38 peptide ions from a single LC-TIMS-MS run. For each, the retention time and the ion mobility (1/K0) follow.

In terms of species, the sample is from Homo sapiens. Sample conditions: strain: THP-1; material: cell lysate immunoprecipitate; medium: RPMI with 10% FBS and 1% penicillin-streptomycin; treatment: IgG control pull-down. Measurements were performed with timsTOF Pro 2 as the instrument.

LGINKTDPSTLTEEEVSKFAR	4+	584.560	25.9	0.898
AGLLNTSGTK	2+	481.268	11.2	0.810
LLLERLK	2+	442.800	18.6	0.809
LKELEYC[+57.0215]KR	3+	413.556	8.2	0.721
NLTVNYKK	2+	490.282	8.4	0.825
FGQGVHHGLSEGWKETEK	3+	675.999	11.9	0.913
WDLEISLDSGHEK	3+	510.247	26.8	0.834
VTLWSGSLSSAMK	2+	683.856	28.3	0.970
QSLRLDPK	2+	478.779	9.5	0.827
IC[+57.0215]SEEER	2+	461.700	3.2	0.788
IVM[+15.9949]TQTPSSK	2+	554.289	6.8	0.842
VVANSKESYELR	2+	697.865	10.0	1.014
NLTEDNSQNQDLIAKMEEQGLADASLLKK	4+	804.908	35.8	0.989
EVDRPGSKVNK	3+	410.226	5.0	0.727
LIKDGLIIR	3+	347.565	19.0	0.731
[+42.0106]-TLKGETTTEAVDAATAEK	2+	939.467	20.5	1.109
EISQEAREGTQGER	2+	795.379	6.5	1.054
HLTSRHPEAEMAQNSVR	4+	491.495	8.0	0.814
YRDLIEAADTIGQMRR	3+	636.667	24.9	0.917
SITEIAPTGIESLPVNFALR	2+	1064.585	39.9	1.197
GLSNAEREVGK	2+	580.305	7.5	0.912
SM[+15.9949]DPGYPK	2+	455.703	7.0	0.786
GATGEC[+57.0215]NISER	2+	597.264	7.0	0.865
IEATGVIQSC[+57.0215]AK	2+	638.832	14.3	0.928
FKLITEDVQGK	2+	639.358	18.3	0.952
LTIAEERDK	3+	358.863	8.4	0.695
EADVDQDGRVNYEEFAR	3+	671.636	18.3	0.885
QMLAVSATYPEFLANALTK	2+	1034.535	40.5	1.218
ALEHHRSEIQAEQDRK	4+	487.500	5.7	0.773
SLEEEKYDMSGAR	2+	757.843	11.8	1.016
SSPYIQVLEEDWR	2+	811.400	33.2	1.039
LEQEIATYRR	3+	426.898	11.0	0.746
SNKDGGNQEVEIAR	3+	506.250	8.0	0.773
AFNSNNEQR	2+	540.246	5.2	0.831
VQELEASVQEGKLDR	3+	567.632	15.5	0.865
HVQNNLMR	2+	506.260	6.9	0.833
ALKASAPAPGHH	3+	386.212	6.2	0.740
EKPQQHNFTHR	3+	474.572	2.6	0.732